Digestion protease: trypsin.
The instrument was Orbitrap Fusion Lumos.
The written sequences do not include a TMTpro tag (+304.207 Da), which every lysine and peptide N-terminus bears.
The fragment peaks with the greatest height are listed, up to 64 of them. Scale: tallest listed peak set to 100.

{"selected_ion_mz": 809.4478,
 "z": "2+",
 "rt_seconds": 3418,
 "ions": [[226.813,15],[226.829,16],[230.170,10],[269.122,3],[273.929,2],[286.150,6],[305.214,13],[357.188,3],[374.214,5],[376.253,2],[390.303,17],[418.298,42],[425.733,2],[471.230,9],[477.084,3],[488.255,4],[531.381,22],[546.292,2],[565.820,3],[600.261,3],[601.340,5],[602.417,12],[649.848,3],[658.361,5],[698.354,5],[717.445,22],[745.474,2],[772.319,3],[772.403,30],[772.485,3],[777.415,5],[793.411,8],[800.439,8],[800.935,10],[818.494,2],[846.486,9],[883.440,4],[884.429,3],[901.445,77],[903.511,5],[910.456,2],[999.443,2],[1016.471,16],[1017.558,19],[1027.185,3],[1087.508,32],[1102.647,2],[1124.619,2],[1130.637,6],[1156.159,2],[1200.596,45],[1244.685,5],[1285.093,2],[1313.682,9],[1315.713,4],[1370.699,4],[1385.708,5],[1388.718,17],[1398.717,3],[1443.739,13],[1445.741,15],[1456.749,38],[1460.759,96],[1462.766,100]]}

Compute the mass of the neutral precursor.
Using (m/z − 1.00728) × 2, the mass is 1616.881 Da.

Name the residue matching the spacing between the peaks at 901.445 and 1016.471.
With a residue mass of 115.027, aspartate (D) matches the gap of 115.026.

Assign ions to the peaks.
374.214 [y3 +AQR] | 488.255 [y4 +N] | 601.340 [y5 +I] | 772.403 [y7 +GN] | 901.445 [y8 +E] | 1016.471 [y9 +D] | 1087.508 [y10 +A] | 1200.596 [y11 +L] | 418.298 [b1 +L] | 531.381 [b2 +L] | 602.417 [b3 +A] | 717.445 [b4 +D] | 846.486 [b5 +E] | 903.511 [b6 +G] | 1017.558 [b7 +N] | 1130.637 [b8 +I] | 1244.685 [b9 +N] | 1315.713 [b10 +A] | 286.150 [y2-NH3] | 357.188 [y3-NH3] | 471.230 [y4-NH3] | 698.354 [y6-NH3] | 883.440 [y8-H2O] | 999.443 [y9-NH3] | 390.303 [a1] | 818.494 [a5] | 800.439 [p-H2O^2+] | 800.935 [p-NH3^2+] | 305.214 [intact tag]

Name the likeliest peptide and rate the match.
LLADEGNINAQR (99%)

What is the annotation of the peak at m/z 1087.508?
mz=1087.508; ion=y10; description=the last 10 residues (ADEGNINAQR), charge 1+

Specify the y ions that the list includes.
y3, y4, y5, y7, y8, y9, y10 and y11.

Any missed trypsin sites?
No missed sites.